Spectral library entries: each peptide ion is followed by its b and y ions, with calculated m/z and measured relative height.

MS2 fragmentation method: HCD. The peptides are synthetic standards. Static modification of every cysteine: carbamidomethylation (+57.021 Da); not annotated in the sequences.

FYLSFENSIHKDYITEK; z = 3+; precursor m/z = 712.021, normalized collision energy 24
147.113 | 1 = y1;
311.139 | 46 = b2;
377.203 | 4 = y3;
424.223 | 7 = b3;
511.255 | 2 = b4;
517.269 | 2 = y8 2+;
653.350 | 3 = y5;
674.349 | 3 = y11 2+;
738.870 | 8 = y12 2+;
768.377 | 2 = y6;
812.404 | 18 = y13 2+;
855.920 | 66 = y14 2+;
896.472 | 2 = y7;
912.462 | 100 = y15 2+;
993.994 | 10 = y16 2+;
1033.531 | 3 = y8

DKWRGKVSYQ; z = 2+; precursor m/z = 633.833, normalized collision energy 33
147.076 | 100 = y1;
244.129 | 10 = b2;
310.140 | 29 = y2;
386.217 | 3 = b6 2+;
397.172 | 5 = y3;
435.751 | 7 = b7 2+;
479.267 | 11 = b8 2+;
496.240 | 3 = y4;
512.272 | 5 = y8 2+;
560.799 | 40 = b9 2+;
576.320 | 25 = y9 2+;
586.310 | 6 = b4;
624.335 | 3 = y5;
643.331 | 3 = b5;
681.357 | 3 = y6;
771.426 | 15 = b6;
837.458 | 3 = y7;
870.494 | 19 = b7;
957.526 | 9 = b8;
1023.537 | 10 = y8;
1120.590 | 9 = b9

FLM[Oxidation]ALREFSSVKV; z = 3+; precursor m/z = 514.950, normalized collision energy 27
118.086 | 11 = y1;
173.128 | 3 = y3 2+;
246.181 | 15 = y2;
261.160 | 19 = b2;
408.195 | 4 = b3;
476.267 | 5 = y8 2+;
519.314 | 6 = y5;
532.809 | 5 = y9 2+;
568.327 | 26 = y10 2+;
592.316 | 5 = b5;
641.845 | 100 = y11 2+;
666.382 | 5 = y6;
698.387 | 35 = y12 2+;
1198.593 | 4 = b10

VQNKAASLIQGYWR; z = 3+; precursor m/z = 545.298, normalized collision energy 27
175.119 | 7 = y1;
228.134 | 8 = b2;
350.193 | 2 = b7 2+;
355.174 | 5 = y5 2+;
361.198 | 6 = y2;
406.735 | 13 = b8 2+;
411.716 | 7 = y6 2+;
463.277 | 3 = b9 2+;
470.272 | 4 = b4;
524.262 | 8 = y3;
581.283 | 78 = y4;
612.346 | 5 = b6;
699.378 | 16 = b7;
703.881 | 9 = y12 2+;
709.342 | 100 = y5;
767.910 | 2 = y13 2+;
812.462 | 56 = b8;
822.426 | 21 = y6;
925.547 | 10 = b9;
1022.542 | 1 = y8;
1164.616 | 2 = y10

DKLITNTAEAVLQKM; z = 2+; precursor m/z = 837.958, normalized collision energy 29
150.058 | 2 = y1;
244.129 | 67 = b2;
278.153 | 100 = y2;
357.213 | 90 = b3;
406.212 | 34 = y3;
470.297 | 68 = b4;
493.761 | 5 = b9 2+;
519.296 | 60 = y4;
529.280 | 14 = b10 2+;
571.345 | 16 = b5;
578.814 | 8 = b11 2+;
618.364 | 19 = y5;
635.356 | 4 = b12 2+;
685.388 | 7 = b6;
689.401 | 21 = y6;
699.385 | 5 = b13 2+;
716.397 | 3 = y13 2+;
763.433 | 5 = b14 2+;
780.445 | 16 = y14 2+;
786.436 | 9 = b7;
818.444 | 15 = y7;
857.473 | 8 = b8;
889.481 | 18 = y8;
986.515 | 12 = b9;
990.529 | 17 = y9;
1057.552 | 23 = b10;
1104.572 | 27 = y10;
1156.621 | 39 = b11;
1205.620 | 77 = y11;
1269.705 | 23 = b12;
1318.703 | 29 = y12;
1397.763 | 10 = b13;
1431.788 | 6 = y13

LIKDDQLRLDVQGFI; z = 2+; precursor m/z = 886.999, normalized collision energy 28
227.175 | 16 = b2;
279.170 | 16 = y2;
464.250 | 20 = y4;
585.324 | 28 = b5;
605.843 | 16 = b10 2+;
655.377 | 20 = b11 2+;
719.407 | 60 = b12 2+;
747.917 | 72 = b13 2+;
773.915 | 92 = y13 2+;
821.452 | 100 = b14 2+;
830.457 | 28 = y14 2+;
947.531 | 20 = y8;
982.568 | 8 = b8;
1188.674 | 12 = y10;
1210.679 | 24 = b10;
1303.700 | 20 = y11;
1309.747 | 24 = b11;
1418.727 | 36 = y12;
1437.806 | 24 = b12;
1546.822 | 24 = y13

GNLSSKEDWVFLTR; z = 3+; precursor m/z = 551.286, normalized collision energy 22
172.072 | 24 = b2;
175.119 | 2 = y1;
268.663 | 20 = y4 2+;
276.167 | 9 = y2;
285.156 | 10 = b3;
318.197 | 8 = y5 2+;
372.188 | 2 = b4;
389.251 | 22 = y3;
411.237 | 2 = y6 2+;
509.235 | 13 = b9 2+;
536.319 | 100 = y4;
558.770 | 12 = b10 2+;
597.319 | 2 = y9 2+;
632.304 | 2 = b11 2+;
635.388 | 17 = y5;
640.835 | 13 = y10 2+;
684.351 | 61 = y11 2+;
740.893 | 30 = y12 2+;
821.467 | 2 = y6;
831.384 | 4 = b8;
1017.464 | 17 = b9;
1116.532 | 6 = b10

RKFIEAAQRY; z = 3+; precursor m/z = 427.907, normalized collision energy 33
182.081 | 3 = y1;
216.640 | 7 = b3 2+;
269.143 | 4 = y4 2+;
273.182 | 8 = b4 2+;
285.203 | 11 = b2;
304.661 | 1 = y5 2+;
337.703 | 5 = b5 2+;
338.182 | 9 = y2;
373.221 | 6 = b6 2+;
432.272 | 28 = b3;
466.241 | 36 = y3;
537.278 | 72 = y4;
545.356 | 14 = b4;
608.315 | 100 = y5;
674.398 | 11 = b5;
737.358 | 52 = y6;
745.436 | 4 = b6;
850.442 | 3 = y7;
997.510 | 1 = y8